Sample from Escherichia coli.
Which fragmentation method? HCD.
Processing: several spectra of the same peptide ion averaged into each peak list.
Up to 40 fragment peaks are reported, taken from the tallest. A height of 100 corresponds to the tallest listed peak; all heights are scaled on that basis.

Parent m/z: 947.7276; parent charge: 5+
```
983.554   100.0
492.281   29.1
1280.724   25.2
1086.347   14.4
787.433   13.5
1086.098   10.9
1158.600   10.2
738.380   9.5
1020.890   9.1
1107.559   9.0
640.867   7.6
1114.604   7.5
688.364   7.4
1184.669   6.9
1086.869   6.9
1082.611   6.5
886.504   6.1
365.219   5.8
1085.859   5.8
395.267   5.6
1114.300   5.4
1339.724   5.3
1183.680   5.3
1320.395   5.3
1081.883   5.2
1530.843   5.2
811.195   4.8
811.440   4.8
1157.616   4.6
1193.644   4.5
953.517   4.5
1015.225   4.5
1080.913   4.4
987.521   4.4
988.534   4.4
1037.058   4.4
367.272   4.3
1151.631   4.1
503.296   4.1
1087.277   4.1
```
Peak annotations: y9 at 983.554, y9 2+ at 492.281, y12 at 1280.724, y7 at 787.433, y12 2+ at 640.867, y6 at 688.364, y11 isotope at 1184.669, y8 at 886.504, b4 at 395.267, y11 at 1183.680, a4 at 367.272
Match: ALPLPVSVPSHC[Carbamidomethyl]ALMKPAADKLAVELAKITFNAPTVPVVNNVDVK
Est. probability: 60%
Not ruled out: none close